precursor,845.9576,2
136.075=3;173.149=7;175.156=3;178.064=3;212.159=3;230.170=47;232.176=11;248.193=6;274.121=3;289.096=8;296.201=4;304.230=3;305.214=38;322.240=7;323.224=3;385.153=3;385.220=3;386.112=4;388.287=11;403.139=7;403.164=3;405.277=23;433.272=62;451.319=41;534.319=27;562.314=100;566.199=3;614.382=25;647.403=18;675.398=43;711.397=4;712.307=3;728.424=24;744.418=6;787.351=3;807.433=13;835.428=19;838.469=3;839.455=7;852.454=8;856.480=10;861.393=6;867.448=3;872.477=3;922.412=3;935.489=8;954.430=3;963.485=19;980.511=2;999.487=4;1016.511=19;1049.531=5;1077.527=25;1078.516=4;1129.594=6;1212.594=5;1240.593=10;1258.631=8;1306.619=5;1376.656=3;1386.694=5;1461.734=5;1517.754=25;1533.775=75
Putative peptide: (+304.21)-QEIC(+57.02)QNYK(+304.21), probability 99%
Modifications: a TMTpro tag on the N-terminus, carbamidomethylation on C4 and a TMTpro tag on K8 | Calculated mass: 1689.9005 Da | Matched intensity: 68% | Backbone bonds with an ion: 7 of 7 | Observed mass: 1689.901 Da | Residues the ladder does not order: none
Assignments:
451.319 → y_1
614.382 → y_2
728.424 → y_3
856.480 → y_4
1016.511 → y_5
1129.594 → y_6
1258.631 → y_7
433.272 → b_1
562.314 → b_2
675.398 → b_3
835.428 → b_4
963.485 → b_5
1077.527 → b_6
1240.593 → b_7
711.397 → y_3-NH3
838.469 → y_4-H2O
839.455 → y_4-NH3
999.487 → y_5-NH3
405.277 → a_1
534.319 → a_2
647.403 → a_3
807.433 → a_4
935.489 → a_5
1049.531 → a_6
1212.594 → a_7
274.121 → IC(+57.02) internal
289.096 → C(+57.02)Q internal
385.153 → EIC(+57.02)-H2O internal
403.139 → C(+57.02)QN internal
403.164 → EIC(+57.02) internal
566.199 → C(+57.02)QNY internal
136.075 → imm. Y
305.214 → whole tag

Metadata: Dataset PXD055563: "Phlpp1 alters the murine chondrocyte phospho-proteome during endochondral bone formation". Organism(s): Mus musculus. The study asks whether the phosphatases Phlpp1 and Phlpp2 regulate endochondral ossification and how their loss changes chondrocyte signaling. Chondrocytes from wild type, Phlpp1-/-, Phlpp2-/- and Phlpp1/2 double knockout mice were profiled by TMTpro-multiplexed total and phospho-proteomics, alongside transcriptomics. Recorded for this sample: material: chondrocytes; extract: total protein (unenriched); fraction: 02. Cleaved with trypsin. Mass spectrometer used: Orbitrap Fusion Lumos.